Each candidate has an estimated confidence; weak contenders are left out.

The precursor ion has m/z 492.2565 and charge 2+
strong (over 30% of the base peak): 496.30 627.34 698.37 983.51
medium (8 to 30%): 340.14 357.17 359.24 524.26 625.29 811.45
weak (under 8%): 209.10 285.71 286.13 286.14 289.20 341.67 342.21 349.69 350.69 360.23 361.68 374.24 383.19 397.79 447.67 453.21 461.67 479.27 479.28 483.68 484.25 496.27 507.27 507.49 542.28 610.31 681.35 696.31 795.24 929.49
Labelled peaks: {"y3": 359.24, "y4": 496.30, "y5": 627.34, "y6": 698.37, "y6(2+)": 349.69, "y7": 811.45, "b3": 286.14, "b4": 357.17, "b6": 625.29, "b7": 696.31, "y3-NH3": 342.21, "y4-NH3": 479.27, "y5-NH3": 610.31, "y6-NH3": 681.35, "precursor": 983.51, "HA internal": 209.10, "AMH internal": 340.14}
Rank 1: GDIAMHALR (confidence 0.99)
Modifications: none
Molecular formula: C41H70N14O12S
Calculated mass: 982.5018 Da
Explained intensity: 81%
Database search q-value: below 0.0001
Protein: Cobalt-zinc-cadmium resistance protein czcA (CCNA_02473, A0A0H3CC70)
Position in protein: 583-591
Organism: Caulobacter vibrioides
Observed mass: 982.498 Da
Order taken from the database: G1-D2, L8-R9

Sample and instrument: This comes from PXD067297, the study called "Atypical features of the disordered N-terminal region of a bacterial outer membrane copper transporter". This sample is of Caulobacter vibrioides NA1000 origin. Conditions of this sample: strain: NA1000; medium: PYE. The sample was digested using trypsin. Data were collected on timsTOF Pro.